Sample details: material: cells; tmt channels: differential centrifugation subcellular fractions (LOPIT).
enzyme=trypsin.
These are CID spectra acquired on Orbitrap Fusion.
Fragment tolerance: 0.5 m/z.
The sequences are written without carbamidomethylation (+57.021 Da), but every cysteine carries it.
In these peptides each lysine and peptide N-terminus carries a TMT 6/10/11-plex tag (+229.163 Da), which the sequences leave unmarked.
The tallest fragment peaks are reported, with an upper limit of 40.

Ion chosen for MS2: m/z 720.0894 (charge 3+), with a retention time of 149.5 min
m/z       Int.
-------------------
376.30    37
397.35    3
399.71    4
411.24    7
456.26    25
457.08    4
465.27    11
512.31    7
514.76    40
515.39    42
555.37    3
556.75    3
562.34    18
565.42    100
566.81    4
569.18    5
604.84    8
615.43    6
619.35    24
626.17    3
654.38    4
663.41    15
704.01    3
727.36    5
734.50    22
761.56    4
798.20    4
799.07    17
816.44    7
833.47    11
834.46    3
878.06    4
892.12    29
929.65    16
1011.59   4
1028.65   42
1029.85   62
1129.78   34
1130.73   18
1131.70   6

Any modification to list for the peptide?
No.

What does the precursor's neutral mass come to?
It comes to 2157.246 Da, via (m/z − 1.00728) × 3.

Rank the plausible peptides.
VSLDATLVTPVVDGWK [confident, 99%]

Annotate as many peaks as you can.
376.30	y1 +K
562.34	y2 +W
619.35	y3 +G
734.50	y4 +D
833.47	y5 +V
1029.85	y7 +PV
615.43	y9++ +VT
929.65	b7
465.27	b7++
1028.65	b8 +V
514.76	b8++
1129.78	b9 +T
565.42	b9++
799.07	b14++
892.12	b15++ +W
1011.59	y7-H2O
604.84	b10-H2O++
654.38	b11-H2O++
704.01	b12-H2O++
761.56	b13-H2O++
834.46	y5 iso1